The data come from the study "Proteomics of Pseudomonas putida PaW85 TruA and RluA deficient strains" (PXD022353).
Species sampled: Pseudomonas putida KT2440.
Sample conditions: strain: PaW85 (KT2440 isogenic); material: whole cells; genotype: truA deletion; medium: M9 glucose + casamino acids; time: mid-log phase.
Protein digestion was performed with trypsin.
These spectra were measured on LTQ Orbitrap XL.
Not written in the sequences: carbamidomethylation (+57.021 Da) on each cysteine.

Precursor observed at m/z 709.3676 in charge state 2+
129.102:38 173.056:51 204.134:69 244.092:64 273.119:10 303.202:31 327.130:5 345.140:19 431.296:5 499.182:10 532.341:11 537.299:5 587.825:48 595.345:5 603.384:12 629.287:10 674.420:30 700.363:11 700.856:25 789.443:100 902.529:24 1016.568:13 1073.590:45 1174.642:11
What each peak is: 204.134 y_2 +GK, 303.202 y_3 +V, 431.296 y_4 +K, 532.341 y_5 +T, 603.384 y_6 +A, 674.420 y_7 +A, 789.443 y_8 +D, 902.529 y_9 +I, 1016.568 y_10 +N, 1073.590 y_11 +G, 537.299 y_11++, 1174.642 y_12 +T, 587.825 y_12++, 173.056 b_2 +DG, 244.092 b_3 +A, 345.140 b_4 +T, 629.287 b_7 +GNI, 129.102 y_1-H2O, 327.130 b_4-H2O, 499.182 b_6-NH3, 700.363 prec-H2O++, 700.856 prec-NH3++, 273.119 internal TGN
Putative peptide: DGATGNIDAATKVGK
Conf.: 99%
PTMs: none
Chemical formula: C58H100N18O23
Theoretical neutral mass: 1416.7209 Da
Precursor mass error: -0.2 ppm
Bond coverage: 12 of 14
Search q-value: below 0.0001
Source protein: Large ribosomal subunit protein uL18 (rplR, Q88QL9)
Position in protein: 61-75
Species: Pseudomonas putida
Precursor neutral mass: 1416.721 Da
Order not fixed by the main ion series: D1-G2, G14-K15